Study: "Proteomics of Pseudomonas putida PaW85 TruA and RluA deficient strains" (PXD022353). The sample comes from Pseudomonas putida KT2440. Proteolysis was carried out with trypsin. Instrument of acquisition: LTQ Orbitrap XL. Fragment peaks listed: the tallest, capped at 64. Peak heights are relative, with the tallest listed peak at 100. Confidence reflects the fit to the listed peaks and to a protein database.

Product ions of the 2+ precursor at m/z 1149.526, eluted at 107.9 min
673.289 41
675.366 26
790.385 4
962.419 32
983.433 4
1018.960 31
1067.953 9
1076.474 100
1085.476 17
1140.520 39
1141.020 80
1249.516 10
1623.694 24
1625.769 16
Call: TREGNDFYHEMKDSNVLDK
Match confidence: 90%
Chemical formula: C97H148N28O35S
Matched intensity: 96%
Backbone bonds with an ion: 8 of 18
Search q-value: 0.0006
Protein: ATP synthase subunit beta (atpD, Q88BX4)
Protein positions: 182-200
Protein's organism: Pseudomonas putida
Measured neutral mass: 2297.037 Da
Marked peaks:
1076.474,b18 2+
1141.020,precursor-NH3 2+
673.289,b6
1140.520,precursor-H2O 2+
962.419,b16 2+
1018.960,b17 2+
675.366,y6
1623.694,b13
1625.769,y13
1249.516,b10
1067.953,b18-NH3 2+
983.433,b8
790.385,y7